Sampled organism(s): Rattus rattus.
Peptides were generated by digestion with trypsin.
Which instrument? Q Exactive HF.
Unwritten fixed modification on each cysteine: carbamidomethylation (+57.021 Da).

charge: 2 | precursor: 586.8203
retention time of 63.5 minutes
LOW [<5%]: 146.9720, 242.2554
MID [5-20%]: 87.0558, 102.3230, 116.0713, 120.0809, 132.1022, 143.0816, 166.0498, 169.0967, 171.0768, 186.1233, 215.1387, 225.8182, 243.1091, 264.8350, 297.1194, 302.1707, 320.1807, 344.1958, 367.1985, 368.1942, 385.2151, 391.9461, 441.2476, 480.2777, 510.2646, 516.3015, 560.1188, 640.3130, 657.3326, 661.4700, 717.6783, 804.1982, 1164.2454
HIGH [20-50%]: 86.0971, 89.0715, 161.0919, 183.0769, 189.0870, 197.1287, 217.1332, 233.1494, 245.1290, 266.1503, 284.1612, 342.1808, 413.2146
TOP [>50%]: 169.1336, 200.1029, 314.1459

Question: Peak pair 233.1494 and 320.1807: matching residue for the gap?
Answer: The gap comes to 87.0313. The residue that fits is serine (S), residue mass 87.0320.

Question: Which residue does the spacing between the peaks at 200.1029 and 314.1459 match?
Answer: The separation is 114.0430, consistent with asparagine (N) at residue mass 114.0429.

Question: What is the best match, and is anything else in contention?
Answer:
1. AQNVPFPVSTL, probability 99%

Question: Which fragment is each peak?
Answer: 132.1022 is y1, 233.1494 is y2, 320.1807 is y3, 516.3015 is y5, 200.1029 is b2, 314.1459 is b3, 413.2146 is b4, 510.2646 is b5, 657.3326 is b6, 215.1387 is y2-H2O, 302.1707 is y3-H2O, 183.0769 is b2-NH3, 297.1194 is b3-NH3, 640.3130 is b6-NH3, 161.0919 is int(ST-CO), 169.1336 is int(VP-CO), 171.0768 is int(ST-H2O), 189.0870 is int(ST), 197.1287 is int(VP), 217.1332 is int(PF-CO), 243.1091 is int(QN), 245.1290 is int(PF), 266.1503 is int(PVS-H2O), 284.1612 is int(PVS), 342.1808 is int(PFP), 344.1958 is int(VPF), 441.2476 is int(VPFP), 86.0971 is imm L/I, 87.0558 is imm N, 120.0809 is imm F

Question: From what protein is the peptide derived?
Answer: Alpha-2-HS-glycoprotein (Ahsg, P24090, Rattus norvegicus), residues 188 to 198.

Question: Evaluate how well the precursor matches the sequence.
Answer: The m/z calculates to 586.8191, so the error is +2.0 ppm.

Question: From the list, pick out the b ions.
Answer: b2, b3, b4, b5 and b6.

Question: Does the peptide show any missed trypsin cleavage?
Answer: Missed cleavages: none.